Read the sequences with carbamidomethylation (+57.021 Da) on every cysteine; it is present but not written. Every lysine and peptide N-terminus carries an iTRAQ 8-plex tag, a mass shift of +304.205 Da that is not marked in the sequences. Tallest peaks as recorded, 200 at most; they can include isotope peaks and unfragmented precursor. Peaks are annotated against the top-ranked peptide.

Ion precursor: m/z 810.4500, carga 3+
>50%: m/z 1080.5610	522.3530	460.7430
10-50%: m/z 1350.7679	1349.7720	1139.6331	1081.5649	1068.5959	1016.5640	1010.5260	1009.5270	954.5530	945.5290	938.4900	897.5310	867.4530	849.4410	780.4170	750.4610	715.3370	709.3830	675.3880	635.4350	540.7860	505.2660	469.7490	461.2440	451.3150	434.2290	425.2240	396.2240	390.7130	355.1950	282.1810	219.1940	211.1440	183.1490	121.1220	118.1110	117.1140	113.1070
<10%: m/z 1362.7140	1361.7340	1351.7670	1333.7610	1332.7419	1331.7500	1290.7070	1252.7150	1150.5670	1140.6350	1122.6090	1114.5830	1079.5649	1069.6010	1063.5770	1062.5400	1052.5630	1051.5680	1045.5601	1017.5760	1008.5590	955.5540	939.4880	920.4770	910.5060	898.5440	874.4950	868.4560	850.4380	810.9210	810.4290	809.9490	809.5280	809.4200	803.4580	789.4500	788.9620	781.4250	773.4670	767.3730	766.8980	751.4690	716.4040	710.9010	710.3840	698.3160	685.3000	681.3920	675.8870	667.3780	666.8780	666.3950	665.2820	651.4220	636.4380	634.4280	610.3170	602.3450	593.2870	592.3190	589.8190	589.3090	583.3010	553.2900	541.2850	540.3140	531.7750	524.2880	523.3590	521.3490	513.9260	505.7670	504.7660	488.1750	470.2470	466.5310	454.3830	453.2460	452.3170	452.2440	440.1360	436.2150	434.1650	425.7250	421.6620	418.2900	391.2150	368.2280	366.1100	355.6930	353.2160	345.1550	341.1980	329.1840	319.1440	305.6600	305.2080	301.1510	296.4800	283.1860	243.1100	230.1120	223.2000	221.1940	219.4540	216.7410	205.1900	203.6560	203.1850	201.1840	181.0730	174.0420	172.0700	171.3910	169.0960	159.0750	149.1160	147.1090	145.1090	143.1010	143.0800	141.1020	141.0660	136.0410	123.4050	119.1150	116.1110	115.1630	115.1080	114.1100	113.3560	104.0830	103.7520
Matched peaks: 113.1070 is reporter ion; 114.1100 is reporter ion; 115.1080 is reporter ion; 116.1110 is reporter ion; 117.1140 is reporter ion; 118.1110 is reporter ion; 119.1150 is reporter ion; 121.1220 is reporter ion; 141.0660 is internal TG-H2O; 141.1020 is internal AP-CO; 143.0800 is internal AA; 159.0750 is internal TG; 169.0960 is internal AP; 172.0700 is internal NG; 183.1490 is internal PL-CO; 211.1440 is internal PL; 230.1120 is internal ASA; 243.1100 is internal ANG; 282.1810 is internal APL; 283.1860 is internal APL 13C; 301.1510 is internal ASAA; 353.2160 is internal AAPL; 396.2240 is internal PLAN; 434.1650 is internal NGFD; 451.3150 is y1; 452.2440 is b1; 452.3170 is y1 13C; 453.2460 is internal PLANG; 522.3530 is y2; 523.3590 is y2 13C; 553.2900 is b2; 610.3170 is b3; 635.4350 is y3; 636.4380 is y3 13C; 666.8780 is y10-NH3 2+; 667.3780 is y10-NH3 2+ 13C; 675.3880 is y10 2+; 675.8870 is y10 2+ 13C; 681.3920 is a4; 709.3830 is b4; 710.3840 is b4 13C; 710.9010 is y11 2+; 750.4610 is y4; 751.4690 is y4 13C; 780.4170 is b5; 781.4250 is b5 13C; 803.4580 is b6-CH4SO; 849.4410 is b6-H2O; 850.4380 is b6-H2O 13C; 867.4530 is b6; 868.4560 is b6 13C; 874.4950 is b7-CH4SO; 897.5310 is y5; 910.5060 is y16 2+; 920.4770 is b7-H2O; 938.4900 is b7; 939.4880 is b7 13C; 945.5290 is b8-CH4SO; 954.5530 is y6; 955.5540 is y6 13C; 1009.5270 is b8; 1010.5260 is b8 13C; 1016.5640 is b9-CH4SO; 1017.5760 is b9-CH4SO 13C; 1051.5680 is y7-NH3; 1052.5630 is a9; 1062.5400 is b9-H2O; 1068.5959 is y7; 1069.6010 is y7 13C; 1080.5610 is b9; 1081.5649 is b9 13C; 1122.6090 is y8-NH3; 1139.6331 is y8; 1140.6350 is y8 13C; 1252.7150 is y9; 1290.7070 is b11; 1331.7500 is y10-H2O; 1332.7419 is y10-NH3; 1349.7720 is y10; 1350.7679 is y10 13C; 1351.7670 is y10 13C2; 1361.7340 is b12
Best candidate: M[Oxidation]TGVASAAAPLANGFDIAK
Match confidence: near certain
Other candidates: n/a
Mods: oxidation on M1; Formula: C93[13C]14H177N27[15N]2O32S; Precursor neutral mass: 2428.328 Da; Order not shown by the fragments: none

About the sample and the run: The sample comes from Phaeodactylum tricornutum. Conditions of this sample: material: cells. Protease for the digest: trypsin. Instrument: LTQ Orbitrap Velos.